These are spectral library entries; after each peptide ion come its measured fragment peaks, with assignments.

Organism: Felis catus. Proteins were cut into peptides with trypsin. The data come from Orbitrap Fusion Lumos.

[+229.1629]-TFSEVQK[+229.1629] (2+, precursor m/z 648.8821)
110.071 | 141
169.133 | 89
175.118 | 91
230.157 | 84
230.169 | 999 <intact tag>
248.180 | 111
301.243 | 109
315.258 | 75
329.237 | 111
331.216 | 161 <b1>
343.252 | 65
373.187 | 75
376.275 | 356 <y1>
463.307 | 95
478.283 | 92 <b2>
504.333 | 186 <y2>
542.351 | 65
558.378 | 130
584.827 | 118
591.363 | 64
603.401 | 100 <y3>
607.326 | 108
616.817 | 149
616.867 | 490
639.873 | 97 <precursor-H2O²⁺>
690.432 | 76
694.357 | 192 <b4>
793.425 | 119 <b5>
819.475 | 106 <y5>
911.516 | 65
921.485 | 118 <b6>
966.545 | 163 <y6>
968.528 | 186
1022.442 | 115
1059.339 | 65
1067.592 | 205
1124.615 | 70
1138.626 | 480
1139.624 | 584
1141.638 | 436
How sure: probable, 95%
Close rivals: [+229.1629]-TFESVQK[+229.1629] [outside chance, 5%]

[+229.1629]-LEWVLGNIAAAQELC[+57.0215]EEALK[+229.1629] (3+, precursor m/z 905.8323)
120.081 | 370
136.075 | 317
178.237 | 735
230.170 | 467 <intact tag>
376.276 | 999 <y1>
387.722 | 172
444.264 | 205
464.278 | 201
489.360 | 425 <y2>
560.344 | 198
560.397 | 402 <y3>
577.843 | 453
613.362 | 229
614.409 | 279
649.388 | 391
658.377 | 241 <b3>
689.443 | 264 <y4>
706.430 | 150
737.977 | 213
748.454 | 156
757.444 | 532 <b4>
765.398 | 170
774.438 | 410
805.509 | 157
818.479 | 230 <y5>
849.501 | 196
870.527 | 231 <b5>
887.522 | 481
925.002 | 222
927.550 | 312 <b6>
978.513 | 364 <y6>
1000.612 | 361
1041.594 | 867 <b7>
1091.589 | 261 <y7>
1154.667 | 212 <b8>
1202.660 | 369
1203.688 | 473
1225.710 | 383 <b9>
1296.748 | 223 <b10>
1367.788 | 169 <b11>
How sure: secure, 99%